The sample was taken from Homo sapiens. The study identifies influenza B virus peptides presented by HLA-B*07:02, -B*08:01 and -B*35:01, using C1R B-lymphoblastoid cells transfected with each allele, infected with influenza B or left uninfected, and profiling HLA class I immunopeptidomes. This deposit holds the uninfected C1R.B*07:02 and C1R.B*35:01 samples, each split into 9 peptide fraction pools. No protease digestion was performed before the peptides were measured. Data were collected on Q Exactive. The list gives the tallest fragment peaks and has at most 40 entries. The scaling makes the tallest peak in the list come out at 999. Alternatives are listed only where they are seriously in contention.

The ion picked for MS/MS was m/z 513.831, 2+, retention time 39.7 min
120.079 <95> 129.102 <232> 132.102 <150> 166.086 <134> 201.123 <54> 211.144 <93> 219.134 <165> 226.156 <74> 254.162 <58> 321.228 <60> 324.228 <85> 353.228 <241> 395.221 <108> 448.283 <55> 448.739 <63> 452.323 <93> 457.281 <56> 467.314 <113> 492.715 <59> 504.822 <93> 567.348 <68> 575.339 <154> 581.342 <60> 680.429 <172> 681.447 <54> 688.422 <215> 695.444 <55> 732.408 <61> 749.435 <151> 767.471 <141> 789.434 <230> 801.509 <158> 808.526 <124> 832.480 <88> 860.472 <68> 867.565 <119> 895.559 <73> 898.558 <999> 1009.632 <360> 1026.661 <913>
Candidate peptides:
1) KPLIKDLSL - 0.99
Calculated monoisotopic mass: 1025.6485 Da
Cleavages seen: 7 of 8
Source protein: Lysosomal cobalamin transporter ABCD4 (ABCD4, O14678)
Species: Homo sapiens
Measured neutral mass: 1025.647 Da
Stretches of unproven order: K5-D6
Fragment ions: {"y1": 132.102, "y2": 219.134, "y5": 575.339, "y6": 688.422, "y7": 801.509, "y8": 898.558, "b2": 226.156, "b4": 452.323, "b6": 695.444, "b7": 808.526, "b8": 895.559, "b8^2": 448.283, "y2-H2O": 201.123, "b3-H2O": 321.228, "a8": 867.565, "precursor-H2O^2": 504.822, "precursor": 1026.661, "int PLI": 324.228, "int PLIKD": 567.348, "int PLIKDL": 680.429}